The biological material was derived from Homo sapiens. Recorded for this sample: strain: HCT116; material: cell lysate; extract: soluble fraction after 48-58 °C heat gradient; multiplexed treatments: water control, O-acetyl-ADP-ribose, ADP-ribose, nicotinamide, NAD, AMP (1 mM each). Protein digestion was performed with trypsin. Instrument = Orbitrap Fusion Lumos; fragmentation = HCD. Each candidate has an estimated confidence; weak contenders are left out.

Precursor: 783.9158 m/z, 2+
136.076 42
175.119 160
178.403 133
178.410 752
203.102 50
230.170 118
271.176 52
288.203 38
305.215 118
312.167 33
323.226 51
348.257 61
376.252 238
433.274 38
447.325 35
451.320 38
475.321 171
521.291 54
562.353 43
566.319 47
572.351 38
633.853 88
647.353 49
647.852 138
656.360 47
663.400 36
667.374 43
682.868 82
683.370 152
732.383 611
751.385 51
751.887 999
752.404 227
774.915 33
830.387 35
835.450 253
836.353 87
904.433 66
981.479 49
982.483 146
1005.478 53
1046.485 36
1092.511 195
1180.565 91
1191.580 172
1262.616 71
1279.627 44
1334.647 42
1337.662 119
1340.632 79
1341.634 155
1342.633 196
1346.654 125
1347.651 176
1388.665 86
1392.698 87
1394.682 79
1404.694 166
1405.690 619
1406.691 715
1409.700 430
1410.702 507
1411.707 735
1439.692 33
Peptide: [TMTpro]-AVSTGDC[Carbamidomethyl]GQVLR
How sure: firm
Modifications: a TMTpro tag on the N-terminus and carbamidomethylation on C7 | Bonds covered: 9 of 11 | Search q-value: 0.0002 | Species: Homo sapiens | Precursor neutral mass: 1565.817 Da | Stretches of unproven order: G5-D6, G8-Q9
Peak identities:
* 175.119 = y1
* 271.176 = y2-NH3
* 288.203 = y2
* 305.215 = cleaved tag
* 348.257 = a1
* 376.252 = b1
* 447.325 = a2
* 475.321 = b2
* 562.353 = b3
* 572.351 = y5
* 663.400 = b4
* 732.383 = y6
* 774.915 = prec-H2O²⁺
* 830.387 = y7-NH3
* 835.450 = b6
* 904.433 = y8
* 1005.478 = y9
* 1092.511 = y10
* 1180.565 = b9
* 1191.580 = y11
* 1279.627 = b10